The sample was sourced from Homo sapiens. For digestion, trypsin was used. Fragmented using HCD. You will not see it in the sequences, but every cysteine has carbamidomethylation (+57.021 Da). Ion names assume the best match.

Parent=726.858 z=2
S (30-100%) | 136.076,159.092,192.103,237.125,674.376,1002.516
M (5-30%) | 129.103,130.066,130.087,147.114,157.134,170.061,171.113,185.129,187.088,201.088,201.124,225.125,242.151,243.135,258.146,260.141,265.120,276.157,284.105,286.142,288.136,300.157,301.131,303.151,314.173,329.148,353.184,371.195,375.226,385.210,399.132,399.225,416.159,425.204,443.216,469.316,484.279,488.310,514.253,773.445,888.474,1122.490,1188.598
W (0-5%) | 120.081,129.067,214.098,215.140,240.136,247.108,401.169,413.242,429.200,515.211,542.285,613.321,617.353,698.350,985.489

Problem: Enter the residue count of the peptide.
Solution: 12 amino acid residues.

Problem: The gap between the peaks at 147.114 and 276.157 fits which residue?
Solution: Delta = 129.043; match: glutamate (E) (residue mass 129.043).

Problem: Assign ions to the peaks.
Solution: [(147.114, "y1"), (276.157, "y2"), (375.226, "y3"), (488.310, "y4"), (617.353, "y5"), (674.376, "y6"), (773.445, "y7"), (888.474, "y8"), (1002.516, "y9"), (1188.598, "y10"), (265.120, "b2"), (129.103, "y1-H2O"), (130.087, "y1-NH3"), (258.146, "y2-H2O"), (985.489, "y9-NH3"), (247.108, "b2-H2O"), (237.125, "a2"), (215.140, "int(Q(deam)L-CO)"), (243.135, "int(Q(deam)L)"), (260.141, "int(TW-CO)"), (286.142, "int(VGQ(deam))"), (288.136, "int(TW)"), (300.157, "int(GQ(deam)L)"), (301.131, "int(WN)"), (329.148, "int(NDV)"), (399.225, "int(VGQ(deam)L)"), (401.169, "int(DVGQ(deam))"), (416.159, "int(WND)"), (136.076, "Imm-Y"), (159.092, "Imm-W")]

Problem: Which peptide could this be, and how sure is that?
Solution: YTWNDVGQ(deam)LVEK
Certainty: very high, 99%
Not ruled out: none in contention

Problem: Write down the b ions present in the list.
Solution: b2.

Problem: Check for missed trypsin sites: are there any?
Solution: The peptide contains none.

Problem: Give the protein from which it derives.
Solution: Glycogen debranching enzyme (AGL, P35573), residues 192 to 203.

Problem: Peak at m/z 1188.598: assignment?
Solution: The identity of the m/z 1188.598 peak is y10: the last 10 residues (WNDVGQLVEK), charge 1+.